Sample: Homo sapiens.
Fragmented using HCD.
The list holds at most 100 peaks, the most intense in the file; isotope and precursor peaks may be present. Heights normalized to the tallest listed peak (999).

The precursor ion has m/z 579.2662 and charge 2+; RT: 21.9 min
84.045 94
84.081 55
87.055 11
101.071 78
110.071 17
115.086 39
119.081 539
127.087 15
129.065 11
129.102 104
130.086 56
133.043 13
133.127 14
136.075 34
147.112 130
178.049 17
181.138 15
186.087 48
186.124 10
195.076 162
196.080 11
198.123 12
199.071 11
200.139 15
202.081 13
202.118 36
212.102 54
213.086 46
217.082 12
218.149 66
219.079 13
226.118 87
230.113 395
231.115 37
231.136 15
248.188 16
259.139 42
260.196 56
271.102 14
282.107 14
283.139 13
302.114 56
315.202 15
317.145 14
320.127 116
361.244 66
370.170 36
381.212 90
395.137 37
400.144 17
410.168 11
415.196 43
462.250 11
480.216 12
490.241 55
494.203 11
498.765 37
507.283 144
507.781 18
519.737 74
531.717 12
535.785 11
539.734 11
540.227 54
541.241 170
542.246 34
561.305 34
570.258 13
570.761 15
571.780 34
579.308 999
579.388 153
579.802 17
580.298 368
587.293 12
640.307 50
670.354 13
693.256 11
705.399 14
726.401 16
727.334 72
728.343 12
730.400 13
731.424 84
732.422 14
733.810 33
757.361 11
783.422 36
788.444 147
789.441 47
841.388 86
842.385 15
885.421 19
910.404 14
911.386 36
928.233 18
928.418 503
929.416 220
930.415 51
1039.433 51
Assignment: TQSNSVC(cam)YAK (0.99)
Modifications: carbamidomethylation on C7
Formula: C47H76N14O18S
Monoisotopic mass: 1156.5183 Da
Bonds covered: 8 of 9
Protein: Bifunctional purine biosynthesis protein ATIC (ATIC, P31939)
Organism: Homo sapiens
Observed mass: 1156.518 Da
Stretches of unproven order: T1-Q2
Peak identities:
- imm. Q-NH3, 84.05
- imm. K-NH3, 84.08
- imm. N, 87.06
- imm. Q, 101.07
- y1-H2O, 129.10
- y1-NH3, 130.09
- imm. C(cam), 133.04
- imm. Y, 136.08
- y1, 147.11
- y2-H2O, 200.14
- int SN, 202.08
- a2, 202.12
- b2-H2O, 212.10
- b2-NH3, 213.09
- y2, 218.15
- b2, 230.11
- b2 M+1, 231.12
- b3, 317.15
- y3, 381.21
- int C(cam)YA, 395.14
- int VC(cam)YA, 494.20
- y9-H2O++, 519.74
- y4, 541.24
- y4 M+1, 542.25
- prec-H2O++, 570.26
- prec-H2O++ M+1, 570.76
- y5, 640.31
- y6, 727.33
- y6 M+1, 728.34
- y7, 841.39
- y7 M+1, 842.39
- y8-H2O, 910.40
- y8-NH3, 911.39
- y8, 928.42
- y8 M+1, 929.42
- y8 M+2, 930.42